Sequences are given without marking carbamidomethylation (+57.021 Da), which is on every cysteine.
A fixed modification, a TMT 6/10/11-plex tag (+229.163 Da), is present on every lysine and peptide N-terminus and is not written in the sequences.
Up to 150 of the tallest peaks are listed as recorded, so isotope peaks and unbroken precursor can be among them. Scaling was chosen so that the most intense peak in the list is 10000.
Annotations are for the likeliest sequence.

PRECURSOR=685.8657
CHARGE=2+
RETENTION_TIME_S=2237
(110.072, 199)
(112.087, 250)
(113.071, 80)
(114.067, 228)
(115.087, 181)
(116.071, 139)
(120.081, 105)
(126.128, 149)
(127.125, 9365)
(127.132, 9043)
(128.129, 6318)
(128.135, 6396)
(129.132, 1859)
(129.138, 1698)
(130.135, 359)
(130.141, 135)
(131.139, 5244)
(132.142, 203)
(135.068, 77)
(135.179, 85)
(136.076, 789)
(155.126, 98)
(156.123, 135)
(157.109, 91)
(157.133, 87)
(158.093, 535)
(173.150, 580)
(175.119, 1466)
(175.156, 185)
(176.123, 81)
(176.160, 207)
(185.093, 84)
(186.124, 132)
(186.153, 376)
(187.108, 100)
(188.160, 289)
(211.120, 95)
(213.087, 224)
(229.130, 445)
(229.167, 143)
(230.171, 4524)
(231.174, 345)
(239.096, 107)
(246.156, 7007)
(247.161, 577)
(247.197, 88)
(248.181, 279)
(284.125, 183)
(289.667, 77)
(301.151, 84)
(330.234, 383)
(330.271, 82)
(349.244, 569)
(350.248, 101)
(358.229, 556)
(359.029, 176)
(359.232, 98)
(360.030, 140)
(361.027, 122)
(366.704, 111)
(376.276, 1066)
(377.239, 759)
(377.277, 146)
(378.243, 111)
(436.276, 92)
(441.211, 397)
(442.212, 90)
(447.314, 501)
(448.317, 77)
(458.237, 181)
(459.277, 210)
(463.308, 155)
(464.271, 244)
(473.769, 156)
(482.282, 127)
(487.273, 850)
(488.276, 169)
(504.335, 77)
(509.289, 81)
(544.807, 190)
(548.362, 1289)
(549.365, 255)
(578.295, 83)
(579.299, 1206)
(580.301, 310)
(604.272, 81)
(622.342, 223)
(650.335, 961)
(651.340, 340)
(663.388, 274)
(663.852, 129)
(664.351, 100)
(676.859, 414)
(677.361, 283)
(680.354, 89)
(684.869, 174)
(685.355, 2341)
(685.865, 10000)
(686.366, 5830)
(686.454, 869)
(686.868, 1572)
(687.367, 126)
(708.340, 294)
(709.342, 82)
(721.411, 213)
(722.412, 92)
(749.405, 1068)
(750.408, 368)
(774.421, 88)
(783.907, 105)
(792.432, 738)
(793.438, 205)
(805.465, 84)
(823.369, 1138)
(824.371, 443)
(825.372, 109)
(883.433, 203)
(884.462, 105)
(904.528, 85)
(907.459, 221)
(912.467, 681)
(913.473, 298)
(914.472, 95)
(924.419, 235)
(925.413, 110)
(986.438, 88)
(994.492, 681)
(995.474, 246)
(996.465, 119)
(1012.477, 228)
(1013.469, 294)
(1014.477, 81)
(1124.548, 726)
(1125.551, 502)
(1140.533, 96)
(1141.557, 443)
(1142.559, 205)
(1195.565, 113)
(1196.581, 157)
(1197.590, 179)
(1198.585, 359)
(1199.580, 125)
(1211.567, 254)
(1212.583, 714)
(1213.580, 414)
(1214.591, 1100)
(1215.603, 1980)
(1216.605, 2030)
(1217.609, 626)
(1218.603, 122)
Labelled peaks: precursor++ = 685.865; tag reporter = 127.125; tag reporter = 127.132; tag reporter = 128.135; tag reporter = 128.129; precursor++ M+1 = 686.366; tag reporter = 131.139; intact tag = 230.171; tag reporter = 129.132; tag reporter = 129.138; precursor++ M+2 = 686.868; y3 = 548.362; b3 = 579.299; b5 = 823.369; y1 = 376.276; b1 = 377.239; y5 = 792.432; y7 = 994.492; a1 = 349.244; y2 = 447.314; b5 M+1 = 824.371; precursor-H2O++ = 676.859; tag reporter = 130.135; intact tag M+1 = 231.174; b3 M+1 = 580.301; b4 = 708.340; precursor-H2O++ M+1 = 677.361; y4 = 663.388; y3 M+1 = 549.365; b2 = 464.271; b6 = 924.419; y6 = 907.459; y5 M+1 = 793.438; tag reporter M+1 = 132.142; tag reporter = 126.128; y1 M+1 = 377.277; tag reporter = 130.141; precursor++ M+3 = 687.367; b1 M+1 = 378.243; b5 M+2 = 825.372; immonium F = 120.081; a1 M+1 = 350.248; a2 = 436.276; y5-H2O = 774.421; b4 M+1 = 709.342; y2 M+1 = 448.317
Putative IDs:
- FSDEDTAK: high, 99%
Molecular formula: C54[13C]8H97N11[15N]2O21
Mass error: +2.7 ppm
Cleavages seen: 7 of 7
Residues whose order the peaks leave open: none

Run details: For digestion, trypsin was used. The instrument was Q Exactive, and the fragmentation method was HCD.